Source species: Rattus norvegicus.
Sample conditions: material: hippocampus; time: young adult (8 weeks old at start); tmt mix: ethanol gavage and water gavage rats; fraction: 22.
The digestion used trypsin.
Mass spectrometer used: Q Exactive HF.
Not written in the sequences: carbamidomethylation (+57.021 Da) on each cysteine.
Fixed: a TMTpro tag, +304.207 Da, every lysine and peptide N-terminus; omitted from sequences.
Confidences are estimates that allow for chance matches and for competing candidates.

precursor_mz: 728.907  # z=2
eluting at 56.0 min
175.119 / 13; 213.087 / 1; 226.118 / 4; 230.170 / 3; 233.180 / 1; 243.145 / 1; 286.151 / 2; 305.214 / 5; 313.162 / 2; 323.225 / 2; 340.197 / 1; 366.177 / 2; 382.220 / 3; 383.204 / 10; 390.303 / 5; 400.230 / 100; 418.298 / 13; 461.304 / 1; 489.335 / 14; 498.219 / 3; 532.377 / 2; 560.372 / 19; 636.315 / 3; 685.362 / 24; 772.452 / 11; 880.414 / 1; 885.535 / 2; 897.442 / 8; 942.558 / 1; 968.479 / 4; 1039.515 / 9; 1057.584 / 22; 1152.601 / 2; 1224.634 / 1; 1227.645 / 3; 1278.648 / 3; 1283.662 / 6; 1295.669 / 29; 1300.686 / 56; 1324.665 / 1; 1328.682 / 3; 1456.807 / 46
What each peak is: y1 +R (175.119) | y3 +PQ (400.230) | y6 +LGD (685.362) | y8 +PD (897.442) | y9 +A (968.479) | y10 +A (1039.515) | b1 +L (418.298) | b2 +A (489.335) | b3 +A (560.372) | b5 +PD (772.452) | b6 +L (885.535) | b7 +G (942.558) | b8 +D (1057.584) | y2-17 (286.151) | y3-18 (382.220) | y3-17 (383.204) | y8-17 (880.414) | a1 (390.303) | a3 (532.377) | p (1456.807) | int. PD (213.087) | int. PQ (226.118) | int. PDLGD (498.219) | whole tag (305.214)
Possible sequences:
* LAAPDLGDPQR	0.99
Monoisotopic mass: 1455.8006 Da; Bond coverage: 8 of 10; Protein: PRA1 family protein (Praf2, A0A0G2JTX2); Taxon: Rattus norvegicus